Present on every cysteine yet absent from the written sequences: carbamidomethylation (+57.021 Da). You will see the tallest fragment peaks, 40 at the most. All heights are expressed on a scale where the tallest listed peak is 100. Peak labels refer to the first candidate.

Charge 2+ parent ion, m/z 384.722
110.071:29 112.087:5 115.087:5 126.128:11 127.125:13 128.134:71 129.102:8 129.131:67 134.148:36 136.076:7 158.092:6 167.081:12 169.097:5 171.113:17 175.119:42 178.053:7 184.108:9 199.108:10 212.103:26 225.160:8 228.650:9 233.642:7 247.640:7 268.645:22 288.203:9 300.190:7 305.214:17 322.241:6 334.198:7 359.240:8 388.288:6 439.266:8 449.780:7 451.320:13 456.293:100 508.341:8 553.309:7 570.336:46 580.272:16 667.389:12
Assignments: 175.119 = y1 +R, 288.203 = y2 +L, 359.240 = y3 +A, 456.293 = y4 +P, 228.650 = y4^2, 570.336 = y5 +N, 667.389 = y6 +P, 334.198 = y6^2, 199.108 = b2 +TP, 158.092 = y1-NH3, 439.266 = y4-NH3, 553.309 = y5-NH3, 171.113 = a2, 112.087 = immonium R-NH3
Likeliest peptide: TPNPALR - very high, 99%
PTMs: none; Backbone bonds with an ion: 6 of 6; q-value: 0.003; Protein: Chondroitin sulfate proteoglycan 4 (Cspg4, Q8VHY0); Neutral mass: 767.429 Da; Order not shown by the fragments: none

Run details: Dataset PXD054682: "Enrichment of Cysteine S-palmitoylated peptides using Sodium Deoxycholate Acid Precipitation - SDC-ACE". Organisms in this study: Acyrthosiphon pisum and Mus musculus. Sample details: material: tissue membrane protein fraction (pooled TMT mix of six tissues); tmt channels: kidney, heart, brain, liver, brown adipose tissue, white adipose tissue (2 replicates each), tissue mixture; extract: SDC-ACE enriched de-palmitoylated peptides; method: TMTpro labelling, high pH RP fractionation, Orbitrap Exploris 480, HCD; fraction: high pH fraction 02. Proteins were digested with trypsin. Fragmentation technique: HCD.